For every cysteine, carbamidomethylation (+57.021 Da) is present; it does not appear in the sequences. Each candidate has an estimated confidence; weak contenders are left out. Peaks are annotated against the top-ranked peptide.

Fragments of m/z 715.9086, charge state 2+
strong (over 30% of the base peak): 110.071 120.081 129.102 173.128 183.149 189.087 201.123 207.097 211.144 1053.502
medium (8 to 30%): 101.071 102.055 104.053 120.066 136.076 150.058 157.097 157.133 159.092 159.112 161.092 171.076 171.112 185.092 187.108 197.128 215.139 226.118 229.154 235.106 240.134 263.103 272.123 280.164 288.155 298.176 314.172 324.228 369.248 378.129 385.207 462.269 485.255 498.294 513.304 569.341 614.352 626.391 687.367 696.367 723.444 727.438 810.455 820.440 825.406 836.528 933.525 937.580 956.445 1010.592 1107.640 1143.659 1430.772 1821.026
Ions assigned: y1 +T at 120.07 | y2 +S at 207.10 | y8 at 820.44 | y9 +I at 933.53 | y11 +PI at 1143.66 | b2 +SL at 201.12 | b3 +S at 288.16 | b4 +P at 385.21 | b5 +I at 498.29 | b10 at 1010.59 | y1-H2O at 102.06 | y2-H2O at 189.09 | a2 at 173.13 | int LSP-H2O at 280.16 | int LSP at 298.18 | int PII at 324.23
Ranked matches:
* SLSPIIGKDVLTST (0.99)
Modified residues: none
Mass error: -0.1 ppm
Intensity explained: 31%
Bonds covered: 8 of 13
From protein: Band 4.1-like protein 1 (Epb41l1, Q9Z2H5)
Residues the ladder does not order: S1-L2, G7-V10, L11-T12

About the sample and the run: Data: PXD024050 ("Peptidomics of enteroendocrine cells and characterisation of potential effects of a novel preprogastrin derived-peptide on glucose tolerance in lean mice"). Source organism: Mus musculus. No enzymatic digestion preceded the measurement of these peptides. What were the spectra measured on? Q Exactive.